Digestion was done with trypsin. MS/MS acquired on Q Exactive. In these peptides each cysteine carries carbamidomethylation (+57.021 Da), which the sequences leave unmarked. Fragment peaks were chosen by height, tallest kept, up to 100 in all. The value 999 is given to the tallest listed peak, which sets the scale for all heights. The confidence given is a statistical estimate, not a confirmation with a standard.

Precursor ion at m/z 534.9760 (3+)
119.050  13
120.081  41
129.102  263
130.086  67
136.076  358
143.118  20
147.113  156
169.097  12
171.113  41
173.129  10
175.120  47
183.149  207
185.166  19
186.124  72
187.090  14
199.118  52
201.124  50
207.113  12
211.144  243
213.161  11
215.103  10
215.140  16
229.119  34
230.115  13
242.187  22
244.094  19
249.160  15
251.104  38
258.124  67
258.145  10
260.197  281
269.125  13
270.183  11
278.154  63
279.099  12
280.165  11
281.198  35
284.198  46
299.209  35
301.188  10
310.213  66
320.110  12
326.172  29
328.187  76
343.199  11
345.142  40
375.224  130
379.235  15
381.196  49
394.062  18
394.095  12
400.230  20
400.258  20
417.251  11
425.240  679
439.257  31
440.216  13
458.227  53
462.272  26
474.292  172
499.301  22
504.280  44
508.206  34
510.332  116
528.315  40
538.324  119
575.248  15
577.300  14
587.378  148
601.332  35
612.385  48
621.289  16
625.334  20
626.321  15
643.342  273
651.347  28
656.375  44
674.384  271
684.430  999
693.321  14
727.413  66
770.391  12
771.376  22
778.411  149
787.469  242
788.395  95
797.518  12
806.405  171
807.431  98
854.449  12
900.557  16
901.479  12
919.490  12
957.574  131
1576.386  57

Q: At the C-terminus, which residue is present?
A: K (lysine).

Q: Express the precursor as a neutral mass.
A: By the relation M = (m/z − 1.00728) × 3, M is 1601.906 Da.

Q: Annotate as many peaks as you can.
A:
m/z 147.113: y1
m/z 260.197: y2
m/z 375.224: y3
m/z 474.292: y4
m/z 587.378: y5
m/z 684.430: y6
m/z 797.518: y7
m/z 186.124: b2
m/z 299.209: b3
m/z 400.258: b4
m/z 528.315: b5
m/z 643.342: b6
m/z 806.405: b7
m/z 919.490: b8
m/z 129.102: y1-H2O
m/z 130.086: y1-NH3
m/z 242.187: y2-H2O
m/z 169.097: b2-NH3
m/z 281.198: b3-H2O
m/z 625.334: b6-H2O
m/z 626.321: b6-NH3
m/z 788.395: b7-H2O
m/z 901.479: b8-H2O
m/z 778.411: a7
m/z 183.149: int LP-CO
m/z 185.166: int LV-CO
m/z 201.124: int DI-CO
m/z 211.144: int LP
m/z 213.161: int LV
m/z 215.103: int VD
m/z 215.140: int LT
m/z 229.119: int DI
m/z 230.115: int TQ
m/z 244.094: int QD
m/z 251.104: int DY-CO
m/z 279.099: int DY
m/z 310.213: int PLV
m/z 328.187: int LVD
m/z 343.199: int LTQ
m/z 345.142: int TQD
m/z 425.240: int PLVD
m/z 458.227: int LTQD
m/z 508.206: int TQDY
m/z 538.324: int PLVDI
m/z 136.076: Imm-Y

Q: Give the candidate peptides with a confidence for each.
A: GKLTQDYLPLVDIK - 99%
Apparently also in the isolation window: IGIIGLETVR, charge 2, m/z 535.83; its peaks: b2 171.113, y1 175.120, b3 284.198, y4 504.280, y6 674.384, y7 787.469, y8 900.557, y9 957.574